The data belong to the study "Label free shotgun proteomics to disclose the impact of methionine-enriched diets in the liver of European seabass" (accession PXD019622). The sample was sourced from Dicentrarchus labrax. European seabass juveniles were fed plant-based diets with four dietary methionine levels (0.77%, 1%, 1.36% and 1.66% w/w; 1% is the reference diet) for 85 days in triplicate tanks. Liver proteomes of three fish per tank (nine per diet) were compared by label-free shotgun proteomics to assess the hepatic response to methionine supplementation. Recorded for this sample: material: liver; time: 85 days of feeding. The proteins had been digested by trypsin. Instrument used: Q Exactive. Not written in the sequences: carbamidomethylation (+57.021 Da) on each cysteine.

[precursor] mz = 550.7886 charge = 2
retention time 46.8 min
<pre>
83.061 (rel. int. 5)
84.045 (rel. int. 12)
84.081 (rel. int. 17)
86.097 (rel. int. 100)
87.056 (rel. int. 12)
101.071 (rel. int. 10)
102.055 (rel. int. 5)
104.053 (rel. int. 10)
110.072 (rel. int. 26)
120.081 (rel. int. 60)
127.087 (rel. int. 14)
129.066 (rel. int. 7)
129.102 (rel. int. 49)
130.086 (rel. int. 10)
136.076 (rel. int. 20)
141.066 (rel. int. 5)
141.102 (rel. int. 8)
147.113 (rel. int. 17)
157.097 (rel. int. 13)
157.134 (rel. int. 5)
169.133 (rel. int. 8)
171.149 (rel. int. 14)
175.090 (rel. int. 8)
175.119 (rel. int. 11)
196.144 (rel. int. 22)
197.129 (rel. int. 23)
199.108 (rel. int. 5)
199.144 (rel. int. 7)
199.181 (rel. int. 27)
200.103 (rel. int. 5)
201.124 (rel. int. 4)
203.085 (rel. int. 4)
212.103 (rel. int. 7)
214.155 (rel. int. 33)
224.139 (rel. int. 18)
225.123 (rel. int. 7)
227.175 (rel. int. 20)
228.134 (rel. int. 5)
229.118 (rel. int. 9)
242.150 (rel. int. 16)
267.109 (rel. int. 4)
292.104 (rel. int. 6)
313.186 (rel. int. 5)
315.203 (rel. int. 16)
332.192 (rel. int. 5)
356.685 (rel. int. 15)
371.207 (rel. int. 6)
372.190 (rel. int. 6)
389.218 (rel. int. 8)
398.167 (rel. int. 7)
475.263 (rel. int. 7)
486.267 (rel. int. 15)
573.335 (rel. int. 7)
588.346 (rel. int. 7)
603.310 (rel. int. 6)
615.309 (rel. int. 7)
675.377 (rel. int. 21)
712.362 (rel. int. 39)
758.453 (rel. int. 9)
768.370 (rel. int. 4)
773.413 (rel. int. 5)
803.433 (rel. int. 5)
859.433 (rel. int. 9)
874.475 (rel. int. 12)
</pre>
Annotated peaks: 147.113 is y1 +K, 315.203 is y3 +PA, 712.362 is y7, 356.685 is y7^2, 859.433 is y8 +F, 242.150 is b2 +QL, 389.218 is b3 +F, 486.267 is b4 +P, 615.309 is b5 +E, 129.102 is y1-H2O, 130.086 is y1-NH3, 201.124 is y2-NH3, 224.139 is b2-H2O, 225.123 is b2-NH3, 371.207 is b3-H2O, 372.190 is b3-NH3, 768.370 is b7-H2O, 101.071 is a1, 214.155 is a2, 212.103 is int. NP, 398.167 is int. PEGN, 84.045 is imm E-H2O, 84.081 is imm K-NH3, 86.097 is imm L/I, 87.056 is imm N, 102.055 is imm E, 120.081 is imm F
Likeliest peptide: QLFPEGNPAK (99%)
Mods: none | Calculated monoisotopic mass: 1099.5662 Da | Share of listed intensity explained: 57% | Bond coverage: 6 of 9 | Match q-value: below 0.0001 | Organism: Dicentrarchus labrax | Observed mass: 1099.563 Da